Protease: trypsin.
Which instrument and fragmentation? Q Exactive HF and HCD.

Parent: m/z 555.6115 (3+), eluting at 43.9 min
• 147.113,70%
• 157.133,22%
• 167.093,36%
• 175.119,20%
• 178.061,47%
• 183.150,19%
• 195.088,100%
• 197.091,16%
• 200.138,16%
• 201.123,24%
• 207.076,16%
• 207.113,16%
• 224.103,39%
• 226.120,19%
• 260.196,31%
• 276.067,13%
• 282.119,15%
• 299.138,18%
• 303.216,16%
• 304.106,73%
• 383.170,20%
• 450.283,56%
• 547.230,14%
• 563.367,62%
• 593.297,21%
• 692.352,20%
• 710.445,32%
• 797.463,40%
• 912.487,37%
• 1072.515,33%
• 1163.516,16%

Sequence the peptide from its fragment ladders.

The precursor at m/z 555.6115, charge 3+, has a neutral mass of 1663.813 Da.

From a start of water plus a proton (19.018), the y ions read from the C-terminal end:
y1 147.113: +128.095 = K
y2 303.216: +156.103 = R
y3 450.283: +147.067 = F
y4 563.367: +113.084 = L/I
y5 710.445: +147.078 = F
y6 797.463: +87.018 = S
y7 912.487: +115.024 = D
y8 1072.515: +160.028 = C(+57.02)
Mass difference, last y ion to MH+: 592.30 = a gap (residues unknown)

b ladder from the N-terminus, baseline proton = 1.007:
b2 195.088: +194.081 = a gap consistent with G + H
b3 282.119: +87.031 = S
b4 383.170: +101.051 = T
b6 593.297: +210.127 = a gap consistent with L/I + P

Partial sequence: {194.081}ST{210.127}C[+57.0215]DSFLFRK. L stands for leucine or isoleucine, which have the same mass.

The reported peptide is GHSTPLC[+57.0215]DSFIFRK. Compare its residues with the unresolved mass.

194.081 Da is GH, whose residues add up to 194.080.
210.127 Da is PL, whose residues add up to 210.137.
Calculated mass 1663.814 Da; observed 1663.813 Da.

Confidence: 0.99
What each peak is:
195.088 → b2+
147.113 → y1+
563.367 → y4+
450.283 → y3+
797.463 → y6+
912.487 → y7+
167.093 → a2+
1072.515 → y8+
710.445 → y5+
593.297 → b6+
383.170 → b4+
692.352 → y11++
303.216 → y2+
282.119 → b3+
276.067 → internal-C[+57.0215]D